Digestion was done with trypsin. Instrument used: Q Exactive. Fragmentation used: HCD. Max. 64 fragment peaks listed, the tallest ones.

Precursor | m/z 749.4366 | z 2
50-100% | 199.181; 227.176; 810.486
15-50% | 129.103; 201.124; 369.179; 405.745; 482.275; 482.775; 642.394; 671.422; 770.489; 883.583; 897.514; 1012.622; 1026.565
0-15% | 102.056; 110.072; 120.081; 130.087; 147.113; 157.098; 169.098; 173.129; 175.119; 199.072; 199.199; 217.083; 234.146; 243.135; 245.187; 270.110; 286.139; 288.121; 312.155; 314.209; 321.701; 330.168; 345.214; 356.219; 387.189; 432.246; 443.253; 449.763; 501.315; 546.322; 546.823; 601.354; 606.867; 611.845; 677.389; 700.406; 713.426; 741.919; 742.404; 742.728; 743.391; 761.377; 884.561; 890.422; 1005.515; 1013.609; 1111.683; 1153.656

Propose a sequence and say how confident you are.
VGETVELVGLRPTK
Assignment confidence: high
Not ruled out: none close

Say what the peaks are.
{"y1": 147.113, "y3": 345.214, "y4": 501.315, "y6": 671.422, "y7": 770.489, "y8": 883.583, "y9": 1012.622, "y10": 1111.683, "y11²⁺": 606.867, "b2": 157.098, "b3": 286.139, "b4": 387.189, "b11": 1153.656, "y1-NH3": 130.087, "b4-H2O": 369.179, "a2": 129.103, "GET-H2O internal": 270.110, "GET internal": 288.121, "ETV-H2O internal": 312.155, "ETV internal": 330.168, "TVEL internal": 443.253, "imm E": 102.056}

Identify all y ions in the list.
y1, y3, y4, y6, y7, y8, y9, y10 and y11.

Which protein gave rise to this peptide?
Elongation factor Tu (AXG93_1052s1180, A0A176VVX8), residues 361 to 374; the same sequence is also encoded elsewhere (other genes: 1).

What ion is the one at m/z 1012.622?
That's y9 at m/z 1012.622, in other words the last 9 residues (ELVGLRPTK), charge 1+.